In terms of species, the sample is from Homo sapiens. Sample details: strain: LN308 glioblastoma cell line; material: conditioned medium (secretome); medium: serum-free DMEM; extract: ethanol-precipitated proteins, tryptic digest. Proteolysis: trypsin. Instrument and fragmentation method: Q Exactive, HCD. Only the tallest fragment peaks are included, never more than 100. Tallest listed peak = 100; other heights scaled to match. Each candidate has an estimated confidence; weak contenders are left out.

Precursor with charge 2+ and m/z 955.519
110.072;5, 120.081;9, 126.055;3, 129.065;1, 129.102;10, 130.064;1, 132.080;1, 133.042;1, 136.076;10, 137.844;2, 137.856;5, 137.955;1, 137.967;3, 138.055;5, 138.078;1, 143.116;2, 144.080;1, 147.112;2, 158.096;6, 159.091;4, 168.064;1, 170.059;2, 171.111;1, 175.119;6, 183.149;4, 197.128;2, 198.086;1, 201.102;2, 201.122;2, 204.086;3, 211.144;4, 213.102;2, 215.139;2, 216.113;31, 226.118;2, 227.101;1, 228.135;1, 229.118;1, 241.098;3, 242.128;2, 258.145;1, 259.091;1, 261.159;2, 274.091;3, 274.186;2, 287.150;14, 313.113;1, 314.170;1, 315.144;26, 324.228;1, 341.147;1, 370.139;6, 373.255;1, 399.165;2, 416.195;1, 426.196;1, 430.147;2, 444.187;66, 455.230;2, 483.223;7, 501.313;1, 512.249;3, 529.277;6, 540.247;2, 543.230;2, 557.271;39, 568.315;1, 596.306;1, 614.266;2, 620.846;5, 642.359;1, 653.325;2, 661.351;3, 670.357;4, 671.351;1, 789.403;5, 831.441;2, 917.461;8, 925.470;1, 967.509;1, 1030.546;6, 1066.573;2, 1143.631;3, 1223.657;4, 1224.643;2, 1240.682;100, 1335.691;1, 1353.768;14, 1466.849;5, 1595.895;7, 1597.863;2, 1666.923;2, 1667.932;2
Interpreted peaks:
175.119 → y1
274.186 → y2
373.255 → y3
501.313 → y4
661.351 → y5
789.403 → y6
917.461 → y7
1030.546 → y8
1143.631 → y9
1240.682 → y10
620.846 → y10++
1353.768 → y11
1466.849 → y12
1595.895 → y13
1666.923 → y14
315.144 → b2
444.187 → b3
557.271 → b4
670.357 → b5
1223.657 → y10-NH3
216.113 → a1
287.150 → a2
416.195 → a3
529.277 → a4
642.359 → a5
183.149 → int(LP-CO)
211.144 → int(LP)
228.135 → int(QV)
314.170 → int(AEL)
324.228 → int(LLP)
133.042 → Imm-C(cam)
159.091 → Imm-W
1667.932 → y14 iso1
What it could be: {"(cam)-WAELLPLLQQC(cam)QVVR": 0.90}
Formula: C86H140N24O23S
Calculated mass: 1909.0244 Da
Explained intensity: 71%
Protein match: Ribonuclease inhibitor (RNH1, P13489)
Taxon: Homo sapiens
Precursor neutral mass: 1909.023 Da